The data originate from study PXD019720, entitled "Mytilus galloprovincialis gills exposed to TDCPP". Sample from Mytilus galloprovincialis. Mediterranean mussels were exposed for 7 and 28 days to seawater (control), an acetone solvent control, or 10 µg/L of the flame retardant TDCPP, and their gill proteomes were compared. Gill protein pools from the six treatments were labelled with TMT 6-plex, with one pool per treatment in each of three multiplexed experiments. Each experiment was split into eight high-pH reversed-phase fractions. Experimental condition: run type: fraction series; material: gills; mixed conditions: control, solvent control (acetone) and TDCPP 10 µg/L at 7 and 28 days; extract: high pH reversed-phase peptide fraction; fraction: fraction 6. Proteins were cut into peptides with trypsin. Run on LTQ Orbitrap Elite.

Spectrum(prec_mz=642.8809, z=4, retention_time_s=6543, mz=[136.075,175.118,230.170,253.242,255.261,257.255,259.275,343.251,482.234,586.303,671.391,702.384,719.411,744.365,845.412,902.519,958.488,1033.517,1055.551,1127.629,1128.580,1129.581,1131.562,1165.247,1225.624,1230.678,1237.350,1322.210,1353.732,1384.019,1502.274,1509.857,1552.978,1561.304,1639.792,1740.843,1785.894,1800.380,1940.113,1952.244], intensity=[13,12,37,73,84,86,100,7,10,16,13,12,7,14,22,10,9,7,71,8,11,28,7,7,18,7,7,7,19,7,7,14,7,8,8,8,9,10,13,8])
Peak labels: 136.075: imm Y, 175.118: y1, 230.170: intact tag, 343.251: b1, 482.234: y4, 702.384: b4, 744.365: y6, 845.412: y7, 958.488: y8, 1055.551: y9, 1509.857: y11
What it could be:
1) [TMT6plex]-IETEK[TMT6plex]PK[TMT6plex]PITYVYGSR - very strong
Molecular formula: C110[13C]12H197N24[15N]3O32
Precursor error: +0.5 ppm
Cleavages seen: 9 of 15
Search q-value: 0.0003
From protein: Glucose-6-phosphate 1-dehydrogenase (MGAL_10B052569, A0A8B6F4F8)
Protein's organism: Mytilus galloprovincialis
Precursor neutral mass: 2567.494 Da